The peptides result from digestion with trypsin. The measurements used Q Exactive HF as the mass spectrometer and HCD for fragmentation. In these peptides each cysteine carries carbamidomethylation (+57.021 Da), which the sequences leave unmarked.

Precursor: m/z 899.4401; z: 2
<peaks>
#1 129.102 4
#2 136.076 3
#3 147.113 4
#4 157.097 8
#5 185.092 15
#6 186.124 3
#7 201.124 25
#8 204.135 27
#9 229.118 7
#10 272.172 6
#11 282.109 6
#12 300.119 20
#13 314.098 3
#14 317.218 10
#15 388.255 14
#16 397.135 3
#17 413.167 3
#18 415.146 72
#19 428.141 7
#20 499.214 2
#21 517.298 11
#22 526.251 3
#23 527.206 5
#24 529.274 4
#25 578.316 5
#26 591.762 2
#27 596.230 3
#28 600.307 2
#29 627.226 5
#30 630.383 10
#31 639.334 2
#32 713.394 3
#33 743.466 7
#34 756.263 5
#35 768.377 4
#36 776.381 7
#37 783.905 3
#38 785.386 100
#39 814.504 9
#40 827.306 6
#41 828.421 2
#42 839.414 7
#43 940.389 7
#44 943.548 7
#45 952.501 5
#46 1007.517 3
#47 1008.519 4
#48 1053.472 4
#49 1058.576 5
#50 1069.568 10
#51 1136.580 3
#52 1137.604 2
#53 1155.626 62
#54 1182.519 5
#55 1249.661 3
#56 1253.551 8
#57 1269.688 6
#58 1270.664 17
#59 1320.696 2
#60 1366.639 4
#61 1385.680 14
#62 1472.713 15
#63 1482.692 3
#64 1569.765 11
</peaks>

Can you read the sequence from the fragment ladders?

The precursor at m/z 899.4401 with charge 2+ has a neutral mass of 1796.866 Da.

y-ion ladder, read starting at the C-terminus, from H2O plus a proton (19.018):
y1 147.113: +128.095 = K
y2 204.135: +57.022 = G
y3 317.218: +113.083 = L/I
y4 388.255: +71.037 = A
y5 517.298: +129.043 = E
y6 630.383: +113.085 = L/I
y7 743.466: +113.083 = L/I
y8 814.504: +71.038 = A
y9 943.548: +129.044 = E
y10 1058.576: +115.028 = D
y11 1155.626: +97.050 = P
y12 1270.664: +115.038 = D
y13 1385.680: +115.016 = D
y14 1472.713: +87.033 = S
y15 1569.765: +97.052 = P
Subtract the last y ion from the whole peptide (MH+): 228.11 = possibly D + L/I, or E + V, or M + P

These steps get as far as [228.11 Da]PSDDPDEALLEALGK, leaving the gaps open. L stands for leucine or isoleucine, which have the same mass.

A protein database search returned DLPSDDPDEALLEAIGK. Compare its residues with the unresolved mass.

The gap of 228.11 is DL, calculated 228.111.
The peptide's calculated mass is 1796.868 Da.

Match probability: 0.99
Matched peaks: 147.113 (y1+), 204.135 (y2+), 317.218 (y3+), 388.255 (y4+), 517.298 (y5+), 630.383 (y6+), 743.466 (y7+), 814.504 (y8+), 943.548 (y9+), 1058.576 (y10+), 1155.626 (y11+), 578.316 (y11++), 1270.664 (y12+), 1385.680 (y13+), 1472.713 (y14+), 1569.765 (y15+), 785.386 (y15++), 229.118 (b2+), 129.102 (y1-H2O+), 186.124 (y2-H2O+), 776.381 (y15-H2O++), 201.124 (a2+), 157.097 (PS-CO internal), 185.092 (PS internal), 282.109 (PSD-H2O internal), 300.119 (PSD internal), 413.167 (PDEA internal), 415.146 (PSDD internal), 526.251 (PDEAL internal), 627.226 (PSDDPD internal), 639.334 (PDEALL internal)